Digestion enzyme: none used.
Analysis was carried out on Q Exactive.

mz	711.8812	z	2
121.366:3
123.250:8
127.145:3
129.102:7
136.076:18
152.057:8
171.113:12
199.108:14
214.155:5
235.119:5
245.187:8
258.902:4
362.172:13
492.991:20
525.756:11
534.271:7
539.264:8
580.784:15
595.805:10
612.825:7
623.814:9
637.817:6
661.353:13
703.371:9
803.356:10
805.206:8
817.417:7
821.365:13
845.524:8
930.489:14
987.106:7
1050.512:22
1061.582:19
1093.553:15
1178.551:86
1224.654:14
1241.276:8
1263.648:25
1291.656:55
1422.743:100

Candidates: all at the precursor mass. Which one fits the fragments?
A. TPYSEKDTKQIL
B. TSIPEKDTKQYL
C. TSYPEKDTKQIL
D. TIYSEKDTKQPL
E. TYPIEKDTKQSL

Option A: TPYSEKDTKQIL. Matched b and y fragment ions: 13 for A, 2 for B, 8 for C, 2 for D and 4 for E.

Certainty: very high
Annotated peaks: precursor at 1422.743, b10 at 1178.551, b11 at 1291.656, b9 at 1050.512, y9 at 1061.582, imm Y at 136.076, b10-H2O^2 at 580.784, y10 at 1224.654, b2 at 199.108, b3 at 362.172, y11^2 at 661.353, b7 at 821.365, a2 at 171.113, b9^2 at 525.756, b7-H2O at 803.356, precursor-NH3^2 at 703.371, y2 at 245.187, y7 at 845.524, y10^2 at 612.825, b11-NH3^2 at 637.817